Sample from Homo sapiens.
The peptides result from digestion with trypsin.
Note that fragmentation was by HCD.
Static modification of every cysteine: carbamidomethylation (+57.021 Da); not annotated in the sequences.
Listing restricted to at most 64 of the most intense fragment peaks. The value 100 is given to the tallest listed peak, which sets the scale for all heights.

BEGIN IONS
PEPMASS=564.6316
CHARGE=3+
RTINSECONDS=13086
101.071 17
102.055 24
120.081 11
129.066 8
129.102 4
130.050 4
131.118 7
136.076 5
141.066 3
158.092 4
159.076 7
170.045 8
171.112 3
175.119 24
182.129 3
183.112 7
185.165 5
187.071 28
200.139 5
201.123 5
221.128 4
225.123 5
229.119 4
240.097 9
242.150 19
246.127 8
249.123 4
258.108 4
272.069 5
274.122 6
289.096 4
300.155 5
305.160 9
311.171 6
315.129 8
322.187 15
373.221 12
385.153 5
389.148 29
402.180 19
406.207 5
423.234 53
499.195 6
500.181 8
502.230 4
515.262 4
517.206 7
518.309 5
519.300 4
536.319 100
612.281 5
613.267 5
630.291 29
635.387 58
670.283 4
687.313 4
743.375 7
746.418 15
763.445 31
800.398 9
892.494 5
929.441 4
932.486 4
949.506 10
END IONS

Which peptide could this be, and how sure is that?
IQCLDLGEQVLTFR, 0.99

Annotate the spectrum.
ion	m/z
y1	175.119
y2	322.187
y3	423.234
y4	536.319
y5	635.387
y6	763.445
y7	892.494
y8	949.506
b2	242.150
b3	402.180
b4	515.262
b5	630.291
b6	743.375
b7	800.398
b8	929.441
y1-NH3	158.092
y2-NH3	305.160
y3-NH3	406.207
y4-H2O	518.309
y6-NH3	746.418
y6-H2O^2+	373.221
y8-NH3	932.486
b2-NH3	225.123
b3-NH3	385.153
b5-H2O	612.281
b5-NH3	613.267
GE-CO internal	159.076
LG internal	171.112
GE internal	187.071
LD-CO internal	201.123
TF-CO internal	221.128
LD internal	229.119
EQ-H2O internal	240.097
CL-CO internal	246.127
TF internal	249.123
EQ internal	258.108
CL internal	274.122
QC internal	289.096
LGE internal	300.155
GEQ internal	315.129
CLD internal	389.148
CLDL internal	502.230
QCLD internal	517.206
imm. Q	101.071
imm. E	102.055
imm. F	120.081

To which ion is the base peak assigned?
The m/z 536.319 peak is y4, meaning the last 4 residues (LTFR), charge 1+.